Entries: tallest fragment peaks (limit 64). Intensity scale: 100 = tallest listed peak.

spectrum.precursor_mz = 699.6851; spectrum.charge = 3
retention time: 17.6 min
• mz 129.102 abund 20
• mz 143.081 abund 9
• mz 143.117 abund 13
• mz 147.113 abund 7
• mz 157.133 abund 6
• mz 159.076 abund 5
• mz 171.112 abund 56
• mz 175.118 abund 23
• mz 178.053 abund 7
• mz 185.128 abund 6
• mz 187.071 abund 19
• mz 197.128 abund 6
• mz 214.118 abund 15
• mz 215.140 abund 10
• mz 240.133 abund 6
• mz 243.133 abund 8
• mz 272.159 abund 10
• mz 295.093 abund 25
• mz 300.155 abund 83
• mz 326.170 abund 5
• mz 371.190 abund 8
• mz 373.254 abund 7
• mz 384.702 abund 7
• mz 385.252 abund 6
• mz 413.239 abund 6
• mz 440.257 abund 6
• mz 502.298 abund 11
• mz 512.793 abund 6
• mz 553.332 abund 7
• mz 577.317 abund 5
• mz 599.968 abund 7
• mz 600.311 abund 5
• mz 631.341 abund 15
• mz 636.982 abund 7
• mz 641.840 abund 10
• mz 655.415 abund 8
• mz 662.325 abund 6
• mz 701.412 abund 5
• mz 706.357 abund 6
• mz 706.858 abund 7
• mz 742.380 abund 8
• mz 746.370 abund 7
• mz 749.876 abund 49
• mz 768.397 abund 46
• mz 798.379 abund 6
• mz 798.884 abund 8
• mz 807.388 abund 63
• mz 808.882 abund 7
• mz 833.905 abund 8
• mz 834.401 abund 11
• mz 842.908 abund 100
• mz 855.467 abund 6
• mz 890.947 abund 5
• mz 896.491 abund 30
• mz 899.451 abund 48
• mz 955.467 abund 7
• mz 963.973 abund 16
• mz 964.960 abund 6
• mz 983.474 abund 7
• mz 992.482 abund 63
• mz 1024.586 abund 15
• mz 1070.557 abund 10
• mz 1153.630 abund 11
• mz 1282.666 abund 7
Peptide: LGELADSEEEKKHEEVVR
Confidence: 99%
Mods: none; Intensity explained: 80%; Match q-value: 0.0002; Stretches of unproven order: none
Explained peaks: y14++ (842.908), b3+ (300.155), y17++ (992.482), y13++ (807.388), b2+ (171.112), y12++ (749.876), y15++ (899.451), y6+ (768.397), y7+ (896.491), y1+ (175.118), internal GE (187.071), y16++ (963.973), y5+ (631.341), y8+ (1024.586), a2+ (143.117), y4+ (502.298), y14-NH3++ (834.401), y9+ (1153.630), a3+ (272.159), internal EL-CO (215.140), y10++ (641.840), y14-H2O++ (833.905), y13-NH3++ (798.884), internal GELA (371.190), internal EL (243.133), y6++ (384.702), y15+++ (599.968), y10+ (1282.666), y3+ (373.254), y17-H2O++ (983.474), y11++ isotope (706.858), b4+ (413.239), internal LA-CO (157.133), y11++ (706.357), internal LA (185.128), b14++ (798.379), y8++ (512.793), y9++ (577.317), internal GE-CO (159.076)

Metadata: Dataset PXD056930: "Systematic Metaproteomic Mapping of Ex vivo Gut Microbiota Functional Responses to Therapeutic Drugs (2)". Sample details: organism: human gut metagenome; material: feces (ex vivo cultured gut microbiota). Protease for the digest: trypsin. Spectra from Orbitrap Exploris 480, fragmentation method HCD.